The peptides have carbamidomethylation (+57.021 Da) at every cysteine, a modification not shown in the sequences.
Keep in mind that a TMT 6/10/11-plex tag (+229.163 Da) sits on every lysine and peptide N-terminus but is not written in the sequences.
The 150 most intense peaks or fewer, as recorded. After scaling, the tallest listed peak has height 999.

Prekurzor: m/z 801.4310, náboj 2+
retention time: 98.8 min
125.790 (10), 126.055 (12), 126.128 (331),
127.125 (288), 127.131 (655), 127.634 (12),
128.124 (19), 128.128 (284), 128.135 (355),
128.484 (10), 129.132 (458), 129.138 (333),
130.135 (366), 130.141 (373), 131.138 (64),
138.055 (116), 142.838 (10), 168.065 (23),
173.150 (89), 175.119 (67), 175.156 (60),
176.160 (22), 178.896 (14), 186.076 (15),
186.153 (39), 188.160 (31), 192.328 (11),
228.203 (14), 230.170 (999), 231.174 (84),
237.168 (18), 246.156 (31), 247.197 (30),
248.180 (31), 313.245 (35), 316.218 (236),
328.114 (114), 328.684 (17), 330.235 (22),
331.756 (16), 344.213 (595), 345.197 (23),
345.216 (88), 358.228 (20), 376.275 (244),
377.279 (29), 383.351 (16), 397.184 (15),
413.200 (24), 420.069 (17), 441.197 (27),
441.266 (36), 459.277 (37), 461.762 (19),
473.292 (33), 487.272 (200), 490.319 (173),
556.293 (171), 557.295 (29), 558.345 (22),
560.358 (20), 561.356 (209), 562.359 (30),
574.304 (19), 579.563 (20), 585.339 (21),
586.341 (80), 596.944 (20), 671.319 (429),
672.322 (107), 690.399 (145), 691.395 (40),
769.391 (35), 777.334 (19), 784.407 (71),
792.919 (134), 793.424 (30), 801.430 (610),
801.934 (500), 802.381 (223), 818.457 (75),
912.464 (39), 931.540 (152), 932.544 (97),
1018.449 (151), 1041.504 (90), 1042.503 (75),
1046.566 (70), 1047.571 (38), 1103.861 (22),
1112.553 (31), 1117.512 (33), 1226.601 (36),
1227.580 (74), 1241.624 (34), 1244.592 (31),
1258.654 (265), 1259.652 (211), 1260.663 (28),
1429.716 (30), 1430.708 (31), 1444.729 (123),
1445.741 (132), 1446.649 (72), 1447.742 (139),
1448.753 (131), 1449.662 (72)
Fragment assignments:
- cleaved tag, 230.170
- reporter ion, 127.131
- p²⁺, 801.430
- b1, 344.213
- p²⁺ M+1, 801.934
- reporter ion, 129.132
- b4, 671.319
- reporter ion, 130.141
- reporter ion, 130.135
- reporter ion, 128.135
- reporter ion, 129.138
- reporter ion, 126.128
- reporter ion, 127.125
- reporter ion, 128.128
- y9, 1258.654
- y1, 376.275
- a1, 316.218
- y9 M+1, 1259.652
- y3, 561.356
- y2, 490.319
- b3, 556.293
- y6, 931.540
- y4, 690.399
- p-NH3²⁺, 792.919
- internal PDD, 328.114
- b4 M+1, 672.322
- y6 M+1, 932.544
- b7, 1041.504
- b1 M+1, 345.216
- cleaved tag M+1, 231.174
- b7 M+1, 1042.503
- y5, 818.457
- b5, 784.407
- y7, 1046.566
- reporter ion, 131.138
- b6, 912.464
- y7 M+1, 1047.571
- b2, 441.266
- y9-NH3, 1241.624
- y2-NH3, 473.292
- b8, 1112.553
- y3 M+1, 562.359
- p-NH3²⁺ M+1, 793.424
- y1 M+1, 377.279
- b3 M+1, 557.295
- y9 M+2, 1260.663
- internal PDDL, 441.197
- reporter ion, 128.124
Best candidate: NPDDLQEANK 0.99
Modified residues: only the fixed ones
Elemental formula: C62[13C]8H114N16[15N]2O24
Calculated monoisotopic mass: 1600.8462 Da
Intensity explained: 78%
Bonds covered: 9 of 9
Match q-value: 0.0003
Source protein: ADP-ribosylation factor-binding protein GGA3 (GGA3, Q9NZ52)
Residues: 186-195
Organism: Homo sapiens

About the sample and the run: The sample analysed here came from Homo sapiens. Experimental condition: material: lung tissue; clinical group: never-smoker lung adenocarcinoma without EGFR or ALK alteration; extract: tryptic peptides, high-pH reversed-phase fraction, global proteome; fraction: 10. Enzyme used for proteolysis: trypsin. The instrument in this experiment was Q Exactive; ions were fragmented by HCD.